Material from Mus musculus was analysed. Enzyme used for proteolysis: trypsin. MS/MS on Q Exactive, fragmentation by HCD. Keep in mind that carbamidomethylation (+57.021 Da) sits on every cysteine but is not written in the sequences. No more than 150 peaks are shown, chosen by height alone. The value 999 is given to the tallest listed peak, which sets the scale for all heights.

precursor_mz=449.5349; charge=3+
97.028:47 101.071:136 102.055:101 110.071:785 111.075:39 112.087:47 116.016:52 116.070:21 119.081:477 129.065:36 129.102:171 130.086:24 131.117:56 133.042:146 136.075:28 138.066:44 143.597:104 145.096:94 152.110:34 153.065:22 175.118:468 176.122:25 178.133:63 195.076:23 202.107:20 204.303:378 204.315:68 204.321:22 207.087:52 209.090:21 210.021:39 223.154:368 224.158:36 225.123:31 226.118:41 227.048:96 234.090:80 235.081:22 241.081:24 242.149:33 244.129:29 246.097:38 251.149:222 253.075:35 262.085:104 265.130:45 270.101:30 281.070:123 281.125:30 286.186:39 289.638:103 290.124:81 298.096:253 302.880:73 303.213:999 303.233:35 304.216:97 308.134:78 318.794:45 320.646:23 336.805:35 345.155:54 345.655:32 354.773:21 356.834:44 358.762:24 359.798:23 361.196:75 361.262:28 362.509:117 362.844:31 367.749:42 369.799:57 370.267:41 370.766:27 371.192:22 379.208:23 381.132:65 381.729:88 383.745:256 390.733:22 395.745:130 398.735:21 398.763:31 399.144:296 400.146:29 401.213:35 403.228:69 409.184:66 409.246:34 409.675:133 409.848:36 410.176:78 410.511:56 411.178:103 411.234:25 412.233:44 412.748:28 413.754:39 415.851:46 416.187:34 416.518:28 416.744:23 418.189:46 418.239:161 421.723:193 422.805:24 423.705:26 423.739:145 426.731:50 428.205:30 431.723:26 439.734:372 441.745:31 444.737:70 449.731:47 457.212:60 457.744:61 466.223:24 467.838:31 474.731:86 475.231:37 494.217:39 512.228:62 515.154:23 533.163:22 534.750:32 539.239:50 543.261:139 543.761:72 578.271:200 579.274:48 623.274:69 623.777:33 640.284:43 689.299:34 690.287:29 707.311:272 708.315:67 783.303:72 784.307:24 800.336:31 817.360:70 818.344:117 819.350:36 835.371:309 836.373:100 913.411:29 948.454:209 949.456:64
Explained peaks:
175.118  y(1)
303.213  y(2)
152.110  y(2)^2+
418.239  y(3)
578.271  y(4)
289.638  y(4)^2+
707.311  y(5)
835.371  y(6)
418.189  y(6)^2+
948.454  y(7)
474.731  y(7)^2+
543.261  y(8)^2+
362.509  y(8)^3+
623.274  y(9)^2+
415.851  y(9)^3+
262.085  b(2)
399.144  b(3)
512.228  b(4)
640.284  b(5)
320.646  b(5)^2+
286.186  y(2)-NH3
143.597  y(2)-NH3^2+
401.213  y(3)-NH3
281.125  y(4)-NH3^2+
689.299  y(5)-H2O
690.287  y(5)-NH3
345.155  y(5)-H2O^2+
817.360  y(6)-H2O
818.344  y(6)-NH3
409.184  y(6)-H2O^2+
409.675  y(6)-NH3^2+
534.750  y(8)-NH3^2+
381.132  b(3)-H2O
494.217  b(4)-H2O
234.090  a(2)
223.154  internal HI-CO
242.149  internal IQ
244.129  internal DK
251.149  internal HI
270.101  internal CH-CO
298.096  internal CH
371.192  internal IQE
379.208  internal HIQ
411.178  internal CHI
533.163  internal QECD
539.239  internal CHIQ
101.071  imm Q
102.055  imm E
110.071  imm H
112.087  imm R-NH3
133.042  imm C(cam)
111.075  imm H iso1
176.122  y(1) iso1
224.158  internal HI-CO iso1
304.216  y(2) iso1
345.655  y(5)-H2O^2+ iso1
362.844  y(8)^3+ iso1
400.146  b(3) iso1
410.176  y(6)-NH3^2+ iso1
416.187  y(9)^3+ iso1
416.518  y(9)^3+ iso2
475.231  y(7)^2+ iso1
543.761  y(8)^2+ iso1
579.274  y(4) iso1
623.777  y(9)^2+ iso1
708.315  y(5) iso1
819.350  y(6)-NH3 iso1
836.373  y(6) iso1
949.456  y(7) iso1
Top hit: TCHIQECDKR
Chance of being right: 99%
Elemental formula: C52H87N19O19S2
Protein: Thrombospondin-1 (Thbs1, P35441)
Position in protein: 422-431